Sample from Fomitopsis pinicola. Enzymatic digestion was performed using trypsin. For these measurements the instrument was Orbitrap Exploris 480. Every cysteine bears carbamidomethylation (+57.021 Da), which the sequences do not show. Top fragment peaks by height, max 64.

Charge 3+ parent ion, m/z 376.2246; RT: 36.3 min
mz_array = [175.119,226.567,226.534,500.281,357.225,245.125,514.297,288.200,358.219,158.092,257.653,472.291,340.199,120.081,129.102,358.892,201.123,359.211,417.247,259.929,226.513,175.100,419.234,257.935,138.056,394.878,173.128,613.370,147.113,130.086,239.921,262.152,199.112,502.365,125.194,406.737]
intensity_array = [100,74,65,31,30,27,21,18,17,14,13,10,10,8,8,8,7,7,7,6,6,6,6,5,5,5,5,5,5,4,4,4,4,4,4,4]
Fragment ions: y1 at 175.119 | y2 at 288.200 | y3 at 417.247 | y4 at 514.297 | y4^2 at 257.653 | b4 at 500.281 | b5 at 613.370 | y1-17 at 158.092 | a4 at 472.291
Peptide call: IRTEIPELR
Match confidence: almost certain, 99%
Chemical formula: C49H87N15O15; Theoretical neutral mass: 1125.6506 Da; Precursor error: +1.2 ppm; Intensity explained: 39%; Backbone bonds with an ion: 5 of 8; Residues the ladder does not order: I1-E4